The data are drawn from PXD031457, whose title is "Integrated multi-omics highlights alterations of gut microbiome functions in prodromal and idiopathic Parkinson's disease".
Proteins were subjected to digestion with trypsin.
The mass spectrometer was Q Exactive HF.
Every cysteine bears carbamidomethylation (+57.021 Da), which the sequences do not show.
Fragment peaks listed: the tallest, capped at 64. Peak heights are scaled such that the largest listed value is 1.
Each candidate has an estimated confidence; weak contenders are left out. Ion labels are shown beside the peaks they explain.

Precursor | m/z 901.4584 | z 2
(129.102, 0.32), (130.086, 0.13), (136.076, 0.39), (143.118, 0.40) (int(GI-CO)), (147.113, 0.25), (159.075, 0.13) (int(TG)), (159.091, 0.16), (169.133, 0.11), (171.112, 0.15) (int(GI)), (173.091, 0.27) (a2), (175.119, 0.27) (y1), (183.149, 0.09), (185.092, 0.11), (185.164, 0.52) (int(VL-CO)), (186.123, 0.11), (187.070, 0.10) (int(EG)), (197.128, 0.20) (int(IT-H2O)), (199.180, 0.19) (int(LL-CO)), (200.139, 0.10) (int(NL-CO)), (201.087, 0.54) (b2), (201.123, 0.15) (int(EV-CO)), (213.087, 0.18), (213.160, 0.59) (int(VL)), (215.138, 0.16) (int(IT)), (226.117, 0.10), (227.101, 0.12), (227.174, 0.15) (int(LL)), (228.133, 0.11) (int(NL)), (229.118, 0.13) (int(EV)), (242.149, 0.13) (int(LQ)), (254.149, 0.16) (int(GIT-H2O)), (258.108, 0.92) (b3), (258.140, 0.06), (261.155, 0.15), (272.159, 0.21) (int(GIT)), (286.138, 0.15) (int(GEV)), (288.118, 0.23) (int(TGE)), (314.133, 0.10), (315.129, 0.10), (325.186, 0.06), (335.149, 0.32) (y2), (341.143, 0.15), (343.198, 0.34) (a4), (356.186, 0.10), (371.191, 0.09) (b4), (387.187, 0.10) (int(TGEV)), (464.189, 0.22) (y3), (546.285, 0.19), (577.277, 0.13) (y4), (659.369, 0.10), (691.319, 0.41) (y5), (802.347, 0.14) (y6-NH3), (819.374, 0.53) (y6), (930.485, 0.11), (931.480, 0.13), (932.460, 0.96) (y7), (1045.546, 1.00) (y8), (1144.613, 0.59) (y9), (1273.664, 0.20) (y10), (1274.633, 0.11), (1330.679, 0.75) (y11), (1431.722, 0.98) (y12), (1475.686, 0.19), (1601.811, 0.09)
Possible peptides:
* AEGITGEVLLQNLECR: 0.99
Modifications: only the fixed ones | Elemental formula: C75H128N22O27S | Error: -1.0 ppm | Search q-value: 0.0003 | Neutral mass: 1800.902 Da | Order not fixed by the main ion series: A1-E2